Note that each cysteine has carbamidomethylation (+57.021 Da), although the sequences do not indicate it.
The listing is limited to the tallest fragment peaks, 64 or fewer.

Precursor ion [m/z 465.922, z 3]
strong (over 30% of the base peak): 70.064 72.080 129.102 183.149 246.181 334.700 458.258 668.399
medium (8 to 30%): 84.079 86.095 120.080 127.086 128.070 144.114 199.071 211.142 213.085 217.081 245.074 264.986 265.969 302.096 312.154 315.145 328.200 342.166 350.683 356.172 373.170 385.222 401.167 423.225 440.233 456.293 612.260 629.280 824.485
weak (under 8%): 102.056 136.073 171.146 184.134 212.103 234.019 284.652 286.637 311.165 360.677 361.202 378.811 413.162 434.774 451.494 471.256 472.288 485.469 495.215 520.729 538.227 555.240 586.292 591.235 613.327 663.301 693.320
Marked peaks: 246.18 = y2 +VK, 361.20 = y3 +D, 458.26 = y4 +P, 668.40 = y6 +PI, 334.70 = y6^2, 824.49 = y8 +GV, 245.07 = b2 +DE, 302.10 = b3 +G, 401.17 = b4 +V, 286.64 = b5^2 +K(carb), 629.28 = b6 +G, 315.15 = b6^2, 129.10 = y1-H2O, 555.24 = b5-NH3, 612.26 = b6-NH3, 356.17 = b7-NH3^2, 217.08 = a2, 373.17 = a4, 183.15 = internal-PI-CO, 211.14 = internal-PI, 213.09 = internal-PD, 312.15 = internal-PDV, 70.06 = imm P, 72.08 = imm V, 84.08 = imm K-NH3, 86.10 = imm L/I, 102.06 = imm E
Candidates, best first:
- DEGVK(carb)GVPIPDVK | highly likely
Modified residues: carbamylation on K5 | Formula: C61H102N16O21 | Cleavages seen: 9 of 12 | Protein's organism: Haloferax mediterranei | Order not shown by the fragments: D1-E2, P8-I9, V12-K13

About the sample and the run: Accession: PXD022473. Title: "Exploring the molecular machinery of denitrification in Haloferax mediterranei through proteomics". The analysed material came from Haloferax mediterranei ATCC 33500. Protease used: trypsin. Fragmentation = CID.